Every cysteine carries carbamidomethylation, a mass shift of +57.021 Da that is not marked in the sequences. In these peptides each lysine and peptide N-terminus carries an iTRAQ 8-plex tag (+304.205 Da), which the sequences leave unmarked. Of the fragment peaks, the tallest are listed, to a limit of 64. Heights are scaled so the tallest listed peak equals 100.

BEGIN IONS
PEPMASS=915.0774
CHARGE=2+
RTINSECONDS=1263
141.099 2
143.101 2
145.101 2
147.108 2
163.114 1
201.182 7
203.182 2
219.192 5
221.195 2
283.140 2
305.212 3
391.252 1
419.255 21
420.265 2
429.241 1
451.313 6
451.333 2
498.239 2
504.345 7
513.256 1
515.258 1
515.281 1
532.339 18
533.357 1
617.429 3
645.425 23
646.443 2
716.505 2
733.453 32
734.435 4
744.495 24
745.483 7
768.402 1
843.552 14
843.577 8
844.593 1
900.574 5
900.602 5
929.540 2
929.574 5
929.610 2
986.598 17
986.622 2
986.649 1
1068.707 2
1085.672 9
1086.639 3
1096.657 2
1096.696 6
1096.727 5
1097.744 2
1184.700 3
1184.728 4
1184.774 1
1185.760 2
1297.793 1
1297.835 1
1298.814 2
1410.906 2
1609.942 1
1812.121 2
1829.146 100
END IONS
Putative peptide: NILVVGPVPGQK
Assignment confidence: 99%
Molecular formula: C70[13C]14H145N21[15N]2O21
Monoisotopic mass: 1828.1396 Da
Precursor error: +0.4 ppm
Intensity explained: 75%
Backbone bonds with an ion: 8 of 11
Order not fixed by the main ion series: P7-V8, P9-Q11
Annotation:
- 283.140: internal PGQ
- 305.212: intact tag
- 419.255: b1+
- 451.313: y1+
- 504.345: a2+
- 532.339: b2+
- 617.429: a3+
- 645.425: b3+
- 733.453: y4+
- 744.495: b4+
- 843.552: b5+
- 900.574: b6+
- 929.574: y6+
- 986.598: y7+
- 1068.707: a8+
- 1085.672: y8+
- 1096.696: b8+
- 1184.728: y9+
- 1297.835: y10+
- 1410.906: y11+
- 1829.146: parent+

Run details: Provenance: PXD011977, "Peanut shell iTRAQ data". Organism of origin: Arachis hypogaea. The sample: run type: fraction series; material: shell; extract: high-pH reversed-phase peptide fraction; itraq channels: mixed treatment conditions. Digestion of the proteins employed trypsin. Data acquired on TripleTOF 5600.